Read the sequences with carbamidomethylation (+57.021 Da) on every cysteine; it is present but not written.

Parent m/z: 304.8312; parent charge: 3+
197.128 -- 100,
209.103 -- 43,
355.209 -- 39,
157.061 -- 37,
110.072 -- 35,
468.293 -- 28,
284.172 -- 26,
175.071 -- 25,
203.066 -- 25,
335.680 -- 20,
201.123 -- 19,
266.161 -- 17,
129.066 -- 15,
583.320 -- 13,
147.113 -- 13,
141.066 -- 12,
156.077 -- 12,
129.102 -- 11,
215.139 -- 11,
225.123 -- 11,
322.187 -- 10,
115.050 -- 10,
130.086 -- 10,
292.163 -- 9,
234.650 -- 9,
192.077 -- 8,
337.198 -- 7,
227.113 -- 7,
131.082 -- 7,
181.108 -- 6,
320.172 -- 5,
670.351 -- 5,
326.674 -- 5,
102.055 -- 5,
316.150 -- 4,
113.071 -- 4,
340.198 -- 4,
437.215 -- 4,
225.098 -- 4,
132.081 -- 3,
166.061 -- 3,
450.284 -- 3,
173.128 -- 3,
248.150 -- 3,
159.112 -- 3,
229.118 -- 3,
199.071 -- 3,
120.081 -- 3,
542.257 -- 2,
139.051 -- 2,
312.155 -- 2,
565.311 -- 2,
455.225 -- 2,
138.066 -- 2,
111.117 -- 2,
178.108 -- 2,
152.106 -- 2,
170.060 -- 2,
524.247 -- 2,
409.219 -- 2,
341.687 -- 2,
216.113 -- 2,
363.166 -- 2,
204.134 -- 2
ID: ELSDIAHK
Confidence: 0.99
Other candidates: n/a
PTMs: none | Share of listed intensity explained: 44% | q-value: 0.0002 | Precursor neutral mass: 911.472 Da
What each peak is:
  355.21 y3
  110.07 imm H
  468.29 y4
  284.17 y2
  335.68 y6 2+
  266.16 y2-H2O
  583.32 y5
  147.11 y1
  129.10 y1-H2O
  215.14 a2
  225.12 b2-H2O
  322.19 int. IAH
  130.09 y1-NH3
  292.16 y5 2+
  234.65 y4 2+
  337.20 y3-H2O
  670.35 y6
  326.67 y6-H2O 2+
  102.06 a1
  316.15 int. LSD
  437.22 int. DIAH
  450.28 y4-H2O
  312.16 b3-H2O
  565.31 y5-H2O
  178.11 y3 2+

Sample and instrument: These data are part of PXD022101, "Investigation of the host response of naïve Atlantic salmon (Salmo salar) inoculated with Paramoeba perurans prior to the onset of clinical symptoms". Sample source (organism): Salmo salar. Sample conditions: material: blood serum. Digestion: trypsin. The measurements used Q Exactive as the mass spectrometer and HCD for fragmentation.